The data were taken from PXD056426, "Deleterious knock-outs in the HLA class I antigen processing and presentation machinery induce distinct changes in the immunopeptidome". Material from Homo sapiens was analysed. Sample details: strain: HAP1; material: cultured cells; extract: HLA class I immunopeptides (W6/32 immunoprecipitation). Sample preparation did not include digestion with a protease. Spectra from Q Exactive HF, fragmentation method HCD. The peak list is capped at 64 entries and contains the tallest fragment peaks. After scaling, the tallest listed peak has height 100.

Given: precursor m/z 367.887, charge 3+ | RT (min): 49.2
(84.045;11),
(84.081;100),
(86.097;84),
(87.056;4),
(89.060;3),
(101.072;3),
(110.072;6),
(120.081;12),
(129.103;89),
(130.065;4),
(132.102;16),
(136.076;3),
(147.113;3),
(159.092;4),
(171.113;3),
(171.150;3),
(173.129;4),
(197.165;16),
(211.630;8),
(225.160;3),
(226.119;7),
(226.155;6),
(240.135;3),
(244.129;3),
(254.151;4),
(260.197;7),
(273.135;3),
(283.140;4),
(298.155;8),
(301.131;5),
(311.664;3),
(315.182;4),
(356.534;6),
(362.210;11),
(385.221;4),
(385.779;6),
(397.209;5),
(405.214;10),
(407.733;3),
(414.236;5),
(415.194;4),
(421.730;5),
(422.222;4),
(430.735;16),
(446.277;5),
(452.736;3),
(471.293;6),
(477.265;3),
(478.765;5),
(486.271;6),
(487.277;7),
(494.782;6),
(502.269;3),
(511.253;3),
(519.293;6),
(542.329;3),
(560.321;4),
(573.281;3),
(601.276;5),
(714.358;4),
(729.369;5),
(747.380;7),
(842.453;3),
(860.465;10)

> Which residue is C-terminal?
That is leucine or isoleucine (L/I).

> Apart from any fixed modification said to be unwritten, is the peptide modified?
No modification to report.

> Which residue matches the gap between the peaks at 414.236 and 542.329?
The step is 128.093; lysine (K) has residue mass 128.095 and matches it.

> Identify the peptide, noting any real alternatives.
KIGDKNWKI (confidence 0.99)

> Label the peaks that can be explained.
{"imm(K-NH3)": 84.081, "imm(L/I)": 86.097, "y7(2+)": 430.735, "y1": 132.102, "prec-NH3(3+)": 362.210, "y7": 860.465, "y2": 260.197, "y8(2+)": 487.277, "b7(2+)": 421.730, "b4-NH3": 397.209, "y3": 446.277, "b4": 414.236, "y8-NH3(2+)": 478.765, "y7-NH3(2+)": 422.222, "imm(N)": 87.056, "imm(W)": 159.092, "y4": 560.321, "internal GDKN": 415.194, "b8-NH3(2+)": 477.265, "b5": 542.329, "b2-NH3": 225.160, "b7": 842.453}